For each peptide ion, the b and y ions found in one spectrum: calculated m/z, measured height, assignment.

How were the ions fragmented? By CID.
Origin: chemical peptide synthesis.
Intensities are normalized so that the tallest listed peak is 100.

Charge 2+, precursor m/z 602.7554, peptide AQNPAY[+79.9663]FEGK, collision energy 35
<peaks>
200.10 / 19 b2;
204.13 / 2 y2;
314.15 / 21 b3;
333.18 / 1 y3;
446.19 / 3 y7++;
480.25 / 11 y4;
482.24 / 2 b5;
503.21 / 32 y8++;
567.24 / 4 y9++;
723.27 / 6 y5;
725.27 / 8 b6;
794.31 / 4 y6;
872.33 / 2 b7;
891.36 / 100 y7;
1001.38 / 7 b8;
1005.41 / 64 y8;
1058.40 / 1 b9
</peaks>

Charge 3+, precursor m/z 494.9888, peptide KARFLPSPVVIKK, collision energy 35
<peaks>
147.11 / 5 y1;
244.18 / 2 y4++;
275.21 / 5 y2;
293.72 / 2 y5++;
308.70 / 19 b5++;
342.24 / 72 y6++;
356.24 / 2 b3;
357.23 / 23 b6++;
385.76 / 9 y7++;
388.29 / 12 y3;
400.74 / 100 b7++;
434.29 / 37 y8++;
449.27 / 23 b8++;
487.36 / 33 y4;
498.80 / 7 b9++;
503.31 / 2 b4;
548.34 / 23 b10++;
564.36 / 5 y10++;
586.43 / 23 y5;
604.88 / 67 b11++;
616.39 / 47 b5;
642.41 / 7 y11++;
668.93 / 44 b12++;
677.93 / 79 y12++;
683.48 / 79 y6;
713.45 / 7 b6;
770.51 / 14 y7;
800.48 / 16 b7;
867.57 / 16 y8;
1095.67 / 5 b10;
1208.75 / 7 b11
</peaks>

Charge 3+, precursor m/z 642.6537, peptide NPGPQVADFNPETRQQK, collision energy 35
<peaks>
212.10 / 4 b2;
330.69 / 4 y5++;
443.74 / 10 y7++;
500.76 / 4 y8++;
559.33 / 2 y4;
574.30 / 39 y9++;
593.30 / 4 b6;
631.81 / 84 y10++;
667.33 / 55 y11++;
716.86 / 39 y12++;
762.37 / 4 b14++;
779.37 / 8 b8;
780.89 / 8 y13++;
829.42 / 100 y14++;
857.93 / 57 y15++;
886.47 / 4 y7;
890.42 / 2 b16++;
906.46 / 2 y16++
</peaks>

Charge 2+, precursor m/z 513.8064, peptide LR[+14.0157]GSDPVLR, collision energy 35
<peaks>
175.12 / 2 y1;
387.27 / 1 y3;
484.32 / 100 y4;
543.29 / 91 b5;
739.41 / 3 b7;
743.40 / 3 y7;
852.49 / 4 b8
</peaks>

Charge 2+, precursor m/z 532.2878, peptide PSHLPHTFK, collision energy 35
<peaks>
185.09 / 6 b2;
294.18 / 8 y2;
322.15 / 16 b3;
335.18 / 2 b6++;
371.72 / 6 y6++;
385.70 / 11 b7++;
395.23 / 15 y3;
435.24 / 52 b4;
440.25 / 98 y7++;
459.24 / 15 b8++;
483.76 / 40 y8++;
629.34 / 100 y5;
669.35 / 6 b6;
742.42 / 42 y6;
770.39 / 5 b7;
879.48 / 10 y7;
917.46 / 18 b8;
966.52 / 6 y8
</peaks>

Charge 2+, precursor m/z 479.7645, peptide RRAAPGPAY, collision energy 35
<peaks>
182.08 / 14 y1;
228.15 / 4 b4++;
253.12 / 9 y2;
276.67 / 5 b5++;
305.18 / 12 b6++;
313.21 / 9 b2;
350.17 / 34 y3;
353.71 / 31 b7++;
384.25 / 7 b3;
389.23 / 100 b8++;
401.71 / 1 y8++;
407.19 / 10 y4;
455.28 / 30 b4;
504.25 / 84 y5;
552.34 / 1 b5;
575.28 / 30 y6;
609.36 / 9 b6;
646.32 / 1 y7;
706.41 / 2 b7;
777.45 / 2 b8;
802.42 / 3 y8
</peaks>

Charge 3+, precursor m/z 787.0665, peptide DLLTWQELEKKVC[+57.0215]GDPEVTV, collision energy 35
<peaks>
544.30 / 3 y5;
716.35 / 2 y7;
742.41 / 20 b12++;
822.43 / 5 b13++;
908.45 / 16 b15++;
958.97 / 1 y16++;
1009.50 / 2 y17++;
1021.50 / 21 b17++;
1066.04 / 2 y18++;
1071.03 / 100 b18++;
1121.56 / 17 b19++;
1122.58 / 8 y19++
</peaks>